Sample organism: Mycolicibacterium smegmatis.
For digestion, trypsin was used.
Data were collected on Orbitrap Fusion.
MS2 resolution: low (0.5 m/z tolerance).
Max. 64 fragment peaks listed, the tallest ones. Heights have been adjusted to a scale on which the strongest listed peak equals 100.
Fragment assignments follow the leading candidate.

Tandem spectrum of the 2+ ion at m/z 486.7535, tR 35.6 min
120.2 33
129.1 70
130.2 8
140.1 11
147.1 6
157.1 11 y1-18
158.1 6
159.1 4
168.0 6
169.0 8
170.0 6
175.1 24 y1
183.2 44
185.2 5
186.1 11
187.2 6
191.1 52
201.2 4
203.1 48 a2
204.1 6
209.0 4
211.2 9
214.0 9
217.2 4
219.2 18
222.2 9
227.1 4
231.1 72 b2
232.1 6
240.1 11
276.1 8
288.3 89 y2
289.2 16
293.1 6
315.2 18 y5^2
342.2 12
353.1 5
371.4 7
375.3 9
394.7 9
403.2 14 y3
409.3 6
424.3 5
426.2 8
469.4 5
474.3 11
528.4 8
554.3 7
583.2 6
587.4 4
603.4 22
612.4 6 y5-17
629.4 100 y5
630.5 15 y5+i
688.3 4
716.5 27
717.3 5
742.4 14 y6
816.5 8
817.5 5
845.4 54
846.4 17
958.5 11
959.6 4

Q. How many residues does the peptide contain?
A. 8 residues.

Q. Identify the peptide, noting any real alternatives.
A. TEIPEDIR (very strong, 99%)

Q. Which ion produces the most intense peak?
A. Assignment for m/z 629.4: y5, i.e. the last 5 residues (PEDIR), charge 1+.